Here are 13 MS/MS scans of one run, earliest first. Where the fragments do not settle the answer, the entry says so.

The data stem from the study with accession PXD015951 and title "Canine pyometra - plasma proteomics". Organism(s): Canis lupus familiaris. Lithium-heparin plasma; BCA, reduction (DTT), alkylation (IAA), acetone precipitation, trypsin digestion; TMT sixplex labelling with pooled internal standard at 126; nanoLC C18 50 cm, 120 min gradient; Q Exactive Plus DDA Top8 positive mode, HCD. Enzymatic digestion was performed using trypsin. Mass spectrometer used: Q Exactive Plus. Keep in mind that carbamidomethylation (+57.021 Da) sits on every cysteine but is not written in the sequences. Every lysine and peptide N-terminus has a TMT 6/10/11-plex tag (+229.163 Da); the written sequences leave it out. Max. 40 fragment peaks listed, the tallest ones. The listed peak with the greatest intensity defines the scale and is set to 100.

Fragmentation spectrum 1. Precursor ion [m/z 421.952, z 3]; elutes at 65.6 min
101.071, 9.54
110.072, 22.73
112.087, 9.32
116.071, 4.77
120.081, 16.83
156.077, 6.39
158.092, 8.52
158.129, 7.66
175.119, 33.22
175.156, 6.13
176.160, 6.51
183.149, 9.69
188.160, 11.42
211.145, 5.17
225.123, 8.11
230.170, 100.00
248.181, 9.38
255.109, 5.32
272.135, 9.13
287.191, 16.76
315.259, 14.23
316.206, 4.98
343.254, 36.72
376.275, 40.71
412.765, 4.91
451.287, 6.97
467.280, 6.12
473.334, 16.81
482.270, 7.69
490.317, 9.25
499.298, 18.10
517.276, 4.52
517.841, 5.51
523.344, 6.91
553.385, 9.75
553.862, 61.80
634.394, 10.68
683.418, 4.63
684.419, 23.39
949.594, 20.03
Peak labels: no assignments
Interpretation: no confident match
Observed mass: 1262.834 Da

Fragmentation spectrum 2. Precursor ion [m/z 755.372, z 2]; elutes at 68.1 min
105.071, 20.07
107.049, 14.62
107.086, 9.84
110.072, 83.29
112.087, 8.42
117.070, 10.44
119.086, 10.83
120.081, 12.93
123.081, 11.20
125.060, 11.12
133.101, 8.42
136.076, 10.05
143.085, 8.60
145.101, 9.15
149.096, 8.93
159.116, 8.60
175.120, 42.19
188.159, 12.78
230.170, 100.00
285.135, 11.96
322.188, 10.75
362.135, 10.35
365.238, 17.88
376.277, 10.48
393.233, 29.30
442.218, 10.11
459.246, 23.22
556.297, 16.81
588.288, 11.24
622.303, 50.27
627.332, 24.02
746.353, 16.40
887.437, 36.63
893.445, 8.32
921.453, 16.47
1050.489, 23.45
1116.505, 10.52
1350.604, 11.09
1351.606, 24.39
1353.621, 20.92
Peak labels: no assignments
Interpretation: not identified
Observed mass: 1508.729 Da
Seems to contain ions of: YNDLGEEHFR/2 at m/z 754.87, with y1 (175.12); y2 (322.19); y3 (459.25); y4 (588.29); b3 (622.30); y7 (887.44); b6 (921.45); b7 (1050.49); y9 (1116.51)

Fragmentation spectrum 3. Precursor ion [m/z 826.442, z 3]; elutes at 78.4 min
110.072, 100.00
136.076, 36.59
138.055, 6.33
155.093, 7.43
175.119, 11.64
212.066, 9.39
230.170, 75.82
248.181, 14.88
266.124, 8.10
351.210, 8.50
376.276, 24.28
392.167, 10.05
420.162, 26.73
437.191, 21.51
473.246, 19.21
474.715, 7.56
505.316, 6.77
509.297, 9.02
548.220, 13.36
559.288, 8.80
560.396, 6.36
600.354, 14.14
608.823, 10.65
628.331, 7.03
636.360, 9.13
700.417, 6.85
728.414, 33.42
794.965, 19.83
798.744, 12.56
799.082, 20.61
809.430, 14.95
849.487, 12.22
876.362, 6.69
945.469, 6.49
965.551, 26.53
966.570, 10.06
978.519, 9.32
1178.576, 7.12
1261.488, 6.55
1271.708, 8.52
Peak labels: no assignments
Interpretation: no confident match
Observed mass: 2476.304 Da

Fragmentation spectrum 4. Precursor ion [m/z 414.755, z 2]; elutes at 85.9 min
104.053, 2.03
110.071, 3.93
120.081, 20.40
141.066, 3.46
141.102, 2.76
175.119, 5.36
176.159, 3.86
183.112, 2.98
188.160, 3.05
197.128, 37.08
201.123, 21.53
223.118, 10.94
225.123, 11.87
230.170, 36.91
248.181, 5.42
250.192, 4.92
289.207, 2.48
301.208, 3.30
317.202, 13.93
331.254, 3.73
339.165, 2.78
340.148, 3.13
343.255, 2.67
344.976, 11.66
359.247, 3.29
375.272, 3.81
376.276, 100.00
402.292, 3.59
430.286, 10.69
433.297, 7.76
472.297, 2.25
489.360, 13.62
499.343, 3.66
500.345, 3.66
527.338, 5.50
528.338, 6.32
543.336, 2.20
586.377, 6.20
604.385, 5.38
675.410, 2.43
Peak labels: no assignments
Interpretation: no confident match
Observed mass: 827.495 Da

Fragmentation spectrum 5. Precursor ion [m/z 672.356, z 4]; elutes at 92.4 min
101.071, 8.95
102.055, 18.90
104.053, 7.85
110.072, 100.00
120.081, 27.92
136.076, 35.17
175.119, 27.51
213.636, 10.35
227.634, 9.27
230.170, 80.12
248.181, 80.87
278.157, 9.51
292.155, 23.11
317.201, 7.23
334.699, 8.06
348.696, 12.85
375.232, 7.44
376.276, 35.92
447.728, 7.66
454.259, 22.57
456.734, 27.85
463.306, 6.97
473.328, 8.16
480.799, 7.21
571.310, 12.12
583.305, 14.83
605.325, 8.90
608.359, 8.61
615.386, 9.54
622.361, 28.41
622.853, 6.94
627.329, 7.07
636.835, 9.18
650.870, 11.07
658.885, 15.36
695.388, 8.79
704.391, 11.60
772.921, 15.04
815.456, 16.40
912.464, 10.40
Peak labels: no assignments
Interpretation: not identified
Observed mass: 2685.395 Da

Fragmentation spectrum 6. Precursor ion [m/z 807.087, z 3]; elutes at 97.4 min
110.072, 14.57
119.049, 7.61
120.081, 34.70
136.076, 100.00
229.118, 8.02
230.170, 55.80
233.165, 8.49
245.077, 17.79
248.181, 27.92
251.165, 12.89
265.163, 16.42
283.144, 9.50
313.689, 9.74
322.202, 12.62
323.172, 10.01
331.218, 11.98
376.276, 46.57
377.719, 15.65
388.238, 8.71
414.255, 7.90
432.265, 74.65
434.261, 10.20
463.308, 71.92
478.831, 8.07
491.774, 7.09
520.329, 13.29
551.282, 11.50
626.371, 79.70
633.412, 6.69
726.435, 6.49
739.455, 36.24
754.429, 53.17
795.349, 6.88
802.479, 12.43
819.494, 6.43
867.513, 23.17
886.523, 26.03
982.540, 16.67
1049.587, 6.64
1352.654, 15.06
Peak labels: y1 +K (376.28); y2 +S (463.31); y3++ +Y (313.69); y4 +L (739.46); y5 +F (886.52); y6 +Y (1049.59); b1 +T (331.22); b2 +T (432.27); b4 +PP (626.37); b5 +Q (754.43); b6 +L (867.51); b7 +D (982.54); b2-H2O (414.26); b11-H2O (1352.65); a5 (726.44); int LD (229.12); int DE (245.08); int PPQ (323.17); int PPQLD (551.28); immonium F (120.08); immonium Y (136.08); tag ion (230.17)
Interpretation: TTPPQLDEDGSYFLYSK [0.99]
Modified residues: only the fixed ones
Molecular formula: C105[13C]8H169N21[15N]2O35
Calculated mass: 2418.2361 Da
Backbone bonds with an ion: 12 of 16
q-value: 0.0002
Observed mass: 2418.239 Da

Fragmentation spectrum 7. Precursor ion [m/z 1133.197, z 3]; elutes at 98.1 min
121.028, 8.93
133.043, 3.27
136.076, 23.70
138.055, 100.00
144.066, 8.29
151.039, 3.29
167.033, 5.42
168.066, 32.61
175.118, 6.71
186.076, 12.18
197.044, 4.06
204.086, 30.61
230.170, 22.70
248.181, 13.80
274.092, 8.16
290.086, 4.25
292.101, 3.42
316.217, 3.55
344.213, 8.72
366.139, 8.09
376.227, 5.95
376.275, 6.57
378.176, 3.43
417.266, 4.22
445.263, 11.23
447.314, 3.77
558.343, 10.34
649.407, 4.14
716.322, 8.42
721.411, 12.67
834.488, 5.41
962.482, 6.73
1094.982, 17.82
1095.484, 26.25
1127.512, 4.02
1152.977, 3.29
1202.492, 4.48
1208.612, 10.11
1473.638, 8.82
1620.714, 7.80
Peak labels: no assignments
Interpretation: unidentified
Observed mass: 3396.569 Da

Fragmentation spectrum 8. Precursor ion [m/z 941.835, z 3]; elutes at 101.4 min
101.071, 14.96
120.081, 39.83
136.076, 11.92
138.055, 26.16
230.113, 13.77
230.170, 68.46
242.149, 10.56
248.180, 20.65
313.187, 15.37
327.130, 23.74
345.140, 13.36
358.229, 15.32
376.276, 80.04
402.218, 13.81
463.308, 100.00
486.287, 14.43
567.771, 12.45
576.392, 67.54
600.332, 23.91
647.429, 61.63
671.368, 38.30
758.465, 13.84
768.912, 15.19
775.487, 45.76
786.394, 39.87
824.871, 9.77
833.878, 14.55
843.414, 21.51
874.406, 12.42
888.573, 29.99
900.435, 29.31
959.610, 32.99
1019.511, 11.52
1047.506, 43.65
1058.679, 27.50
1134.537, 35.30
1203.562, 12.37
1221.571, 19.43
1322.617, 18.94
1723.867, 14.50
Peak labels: no assignments
Interpretation: unknown
Observed mass: 2822.483 Da

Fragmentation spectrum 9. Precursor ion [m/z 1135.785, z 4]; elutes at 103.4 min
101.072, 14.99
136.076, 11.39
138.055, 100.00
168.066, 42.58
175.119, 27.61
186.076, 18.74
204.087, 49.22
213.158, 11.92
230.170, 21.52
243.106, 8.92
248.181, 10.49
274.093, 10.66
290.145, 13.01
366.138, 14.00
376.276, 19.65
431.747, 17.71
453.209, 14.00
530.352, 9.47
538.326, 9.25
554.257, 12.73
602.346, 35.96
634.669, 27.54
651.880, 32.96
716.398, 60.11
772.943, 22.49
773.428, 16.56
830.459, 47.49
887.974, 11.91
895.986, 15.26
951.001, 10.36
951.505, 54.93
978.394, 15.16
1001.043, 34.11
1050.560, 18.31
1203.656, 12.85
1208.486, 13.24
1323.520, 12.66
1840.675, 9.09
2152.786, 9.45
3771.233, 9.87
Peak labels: y1 +R (175.12); y2 +D (290.15); y3 +Y (453.21); y4 +T (554.26); y7 +TCY (978.39); y9 +TE (1208.49); y10 +D (1323.52); y14 (1840.68); b3++ +KCD (431.75); b6++ +LVE (602.35); b7++ +V (651.88); b8++ +E (716.40); b9++ +L (772.94); b10++ +D (830.46); b12++ +NQ (951.51); b13++ +V (1001.04); b14++ +V (1050.56); y17-NH3 (2152.79); int LV (213.16); int NQ (243.11); immonium Q (101.07); immonium Y (136.08); tag ion (230.17)
Interpretation: KCDLVEVELDNQVVIASQSNLCDEDTETCYTYDR [0.99]
Modified residues: only the fixed ones
Molecular formula: C184[13C]8H305N47[15N]2O71S3
Calculated mass: 4539.1133 Da
Backbone bonds with an ion: 17 of 33
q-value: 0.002
Observed mass: 4539.111 Da

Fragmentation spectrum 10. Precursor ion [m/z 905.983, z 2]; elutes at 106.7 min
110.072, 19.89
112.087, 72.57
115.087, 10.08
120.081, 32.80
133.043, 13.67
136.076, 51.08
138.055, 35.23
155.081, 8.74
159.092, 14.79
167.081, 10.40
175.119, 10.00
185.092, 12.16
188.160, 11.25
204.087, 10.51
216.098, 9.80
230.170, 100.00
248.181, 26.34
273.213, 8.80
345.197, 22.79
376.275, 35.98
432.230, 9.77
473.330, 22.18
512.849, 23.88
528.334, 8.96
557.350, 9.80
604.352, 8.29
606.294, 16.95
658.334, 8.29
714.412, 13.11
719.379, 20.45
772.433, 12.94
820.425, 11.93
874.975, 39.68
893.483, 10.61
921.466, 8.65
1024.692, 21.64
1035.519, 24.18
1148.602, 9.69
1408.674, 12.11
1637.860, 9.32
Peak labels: y1 +R (175.12); b1 +D (345.20); b2 +S (432.23); b4 +SS (606.29); b5 +L (719.38); b6 +T (820.43); b7 +T (921.47); b8 +N (1035.52); b9 +I (1148.60); a7 (893.48); immonium R-NH3 (112.09); tag ion (230.17)
Interpretation: DSSSLTTNIM(ox)ELVR [0.90]
Modified residues: oxidation on M10
Molecular formula: C72[13C]4H132N19[15N]O28S
Calculated mass: 1809.9345 Da
Backbone bonds with an ion: 9 of 13
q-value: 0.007
Observed mass: 1809.951 Da

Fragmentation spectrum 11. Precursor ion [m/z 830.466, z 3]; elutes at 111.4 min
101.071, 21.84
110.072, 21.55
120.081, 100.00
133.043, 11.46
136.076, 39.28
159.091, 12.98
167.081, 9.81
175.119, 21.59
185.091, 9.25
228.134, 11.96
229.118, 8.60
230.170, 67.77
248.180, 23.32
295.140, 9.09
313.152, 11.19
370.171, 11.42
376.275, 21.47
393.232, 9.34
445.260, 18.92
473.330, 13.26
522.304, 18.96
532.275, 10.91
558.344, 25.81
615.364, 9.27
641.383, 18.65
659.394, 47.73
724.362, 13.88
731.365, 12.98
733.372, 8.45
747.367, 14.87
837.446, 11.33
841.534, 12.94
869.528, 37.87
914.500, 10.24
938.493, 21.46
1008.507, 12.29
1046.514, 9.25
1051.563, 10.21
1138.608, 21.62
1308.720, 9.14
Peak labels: y1 +R (175.12); y4 +SFI (522.30); y6 +SD (724.36); y7 +I (837.45); y8 +T (938.49); y10 +SL (1138.61); y12 +GL (1308.72); b3 +GSA (445.26); b4 +L (558.34); b5 +T (659.39); b7 +PL (869.53); b5-H2O (641.38); a7 (841.53); int PS-H2O (167.08); int PS (185.09); int PSQ-H2O (295.14); int PSQ (313.15); int PSQG (370.17); immonium Q (101.07); immonium F (120.08); tag ion (230.17)
Interpretation: GSALTPLPSQGLSLTISDSFIR [0.99]
Modified residues: only the fixed ones
Molecular formula: C108[13C]4H186N27[15N]O35
Calculated mass: 2488.3740 Da
Backbone bonds with an ion: 11 of 21
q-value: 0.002
Observed mass: 2488.376 Da

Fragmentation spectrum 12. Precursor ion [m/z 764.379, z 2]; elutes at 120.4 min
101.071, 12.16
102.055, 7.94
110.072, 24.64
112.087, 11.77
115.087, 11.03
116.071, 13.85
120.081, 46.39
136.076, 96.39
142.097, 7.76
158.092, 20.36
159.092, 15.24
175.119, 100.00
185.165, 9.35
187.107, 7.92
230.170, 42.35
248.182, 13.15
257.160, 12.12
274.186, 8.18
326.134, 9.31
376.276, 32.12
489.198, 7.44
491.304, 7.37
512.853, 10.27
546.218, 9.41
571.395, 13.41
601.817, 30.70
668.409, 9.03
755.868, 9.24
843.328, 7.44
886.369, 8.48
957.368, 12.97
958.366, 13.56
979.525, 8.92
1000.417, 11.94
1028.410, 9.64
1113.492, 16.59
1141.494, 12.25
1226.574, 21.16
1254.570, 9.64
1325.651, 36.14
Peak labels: no assignments
Interpretation: unidentified
Observed mass: 1526.743 Da

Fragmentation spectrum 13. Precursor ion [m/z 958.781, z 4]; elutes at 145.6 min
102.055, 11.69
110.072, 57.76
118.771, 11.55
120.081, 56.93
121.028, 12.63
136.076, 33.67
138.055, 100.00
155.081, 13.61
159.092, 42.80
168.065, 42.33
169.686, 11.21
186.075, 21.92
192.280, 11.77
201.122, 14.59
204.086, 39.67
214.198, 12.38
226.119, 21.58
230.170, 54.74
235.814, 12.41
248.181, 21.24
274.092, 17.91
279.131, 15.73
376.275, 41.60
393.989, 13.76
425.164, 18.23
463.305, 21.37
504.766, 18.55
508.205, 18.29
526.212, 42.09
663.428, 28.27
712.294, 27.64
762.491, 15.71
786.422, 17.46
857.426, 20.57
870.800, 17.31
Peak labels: no assignments
Interpretation: no confident match
Observed mass: 3831.095 Da